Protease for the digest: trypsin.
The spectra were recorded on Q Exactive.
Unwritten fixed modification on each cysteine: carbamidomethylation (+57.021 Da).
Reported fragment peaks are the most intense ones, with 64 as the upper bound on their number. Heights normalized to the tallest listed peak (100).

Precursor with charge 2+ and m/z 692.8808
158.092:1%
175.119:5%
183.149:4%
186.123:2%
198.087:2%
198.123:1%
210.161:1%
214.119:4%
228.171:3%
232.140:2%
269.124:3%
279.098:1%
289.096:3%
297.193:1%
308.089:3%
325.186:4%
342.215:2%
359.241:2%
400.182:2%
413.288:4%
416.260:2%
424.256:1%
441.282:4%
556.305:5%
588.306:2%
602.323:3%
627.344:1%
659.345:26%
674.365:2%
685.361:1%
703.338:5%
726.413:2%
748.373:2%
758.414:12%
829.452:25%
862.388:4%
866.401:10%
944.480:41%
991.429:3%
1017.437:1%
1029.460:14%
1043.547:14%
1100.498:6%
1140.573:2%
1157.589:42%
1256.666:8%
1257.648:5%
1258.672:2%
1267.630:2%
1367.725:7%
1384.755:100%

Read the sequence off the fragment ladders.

Precursor m/z = 692.8808, charge = 2+, neutral mass = 1383.747 Da.

y ladder, starting at 19.018 for water plus a proton, read from the C-terminus:
y1 175.119: +156.101 = R
y2 232.140: +57.021 = G
y4 416.260: +184.120 = tentatively A + L/I, order unknown
y? 602.323: +186.063 = tentatively W, or A + D, or E + G, order unknown
y? 659.345: +57.022 = G
y? 758.414: +99.069 = V
y? 829.452: +71.038 = A
y? 944.480: +115.028 = D
y? 1043.547: +99.067 = V
y? 1157.589: +114.042 = N
y? 1256.666: +99.077 = V
From the last y ion to the whole peptide (MH+): 128.09 = K

b ladder from the N-terminus, baseline proton = 1.007:
b2 228.171: +227.164 = tentatively K + V, order unknown
b3 342.215: +114.044 = N
b4 441.282: +99.067 = V
b5 556.305: +115.023 = D
b6 627.344: +71.039 = A
b7 726.413: +99.069 = V

That gives KVNVDAVG{186.063}{184.120}GR; these steps do not settle the rest.

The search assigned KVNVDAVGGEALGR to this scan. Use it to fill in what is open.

Gap 186.063 -> GE (186.064)
Gap 184.120 -> AL (184.121)
Its calculated mass is 1383.747 Da, and the precursor gives 1383.747.

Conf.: high
Peaks accounted for:
175.119,y_1
232.140,y_2
416.260,y_4
602.323,y_6
659.345,y_7
758.414,y_8
829.452,y_9
944.480,y_10
1043.547,y_11
1157.589,y_12
1256.666,y_13
228.171,b_2
342.215,b_3
441.282,b_4
556.305,b_5
627.344,b_6
726.413,b_7
158.092,y_1-NH3
1140.573,y_12-NH3
210.161,b_2-H2O
325.186,b_3-NH3
424.256,b_4-NH3
413.288,a_4
1384.755,parent
186.123,int. VN-CO
214.119,int. VN
400.182,int. NVDA